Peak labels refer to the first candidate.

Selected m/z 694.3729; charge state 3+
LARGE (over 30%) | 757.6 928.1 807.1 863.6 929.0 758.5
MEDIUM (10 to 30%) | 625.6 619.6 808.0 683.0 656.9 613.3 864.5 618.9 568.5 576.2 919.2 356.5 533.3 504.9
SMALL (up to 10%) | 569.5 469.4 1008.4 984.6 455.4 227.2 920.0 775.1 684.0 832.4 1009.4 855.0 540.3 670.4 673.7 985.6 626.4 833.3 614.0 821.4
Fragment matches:
| m/z | ion |
|---|---|
| 533.3 | y_4 |
| 670.4 | y_5 |
| 504.9 | y_8 2+ |
| 625.6 | y_10 2+ |
| 683.0 | y_11 2+ |
| 757.6 | y_12 2+ |
| 807.1 | y_13 2+ |
| 863.6 | y_14 2+ |
| 576.2 | y_14 3+ |
| 928.1 | y_15 2+ |
| 984.6 | y_16 2+ |
| 656.9 | y_16 3+ |
| 227.2 | b_2 |
| 356.5 | b_3 |
| 469.4 | b_4 |
| 568.5 | b_5 |
| 832.4 | b_7 |
| 775.1 | b_13 2+ |
| 919.2 | y_15-H2O 2+ |
Proposed sequence: ILELVC(+45.99)DIKPQLHPNFR, probability 0.99
PTMs: methylthio (MMTS) blocking on C6
Chemical formula: C94H153N25O24S2
Theoretical neutral mass: 2080.0962 Da
Cleavages seen: 10 of 16
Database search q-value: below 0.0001
Protein match: V-type proton ATPase subunit G (BEMITA_LOCUS2598, A0A9P0A0C9)
Protein's organism: Bemisia tabaci
Stretches of unproven order: I8-K9, P10-L12, P14-R17

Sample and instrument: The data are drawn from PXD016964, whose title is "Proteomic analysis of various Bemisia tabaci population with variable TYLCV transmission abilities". The sample was prepared from Bemisia tabaci. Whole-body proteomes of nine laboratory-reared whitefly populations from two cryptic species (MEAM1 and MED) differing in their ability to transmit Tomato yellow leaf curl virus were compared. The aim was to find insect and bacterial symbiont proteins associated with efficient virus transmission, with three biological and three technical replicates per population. The sample: material: whole adult insects; medium: cotton seedlings. Digestion: trypsin. For these measurements the instrument was LTQ Orbitrap Velos. MS2 resolution: low (0.5 m/z tolerance).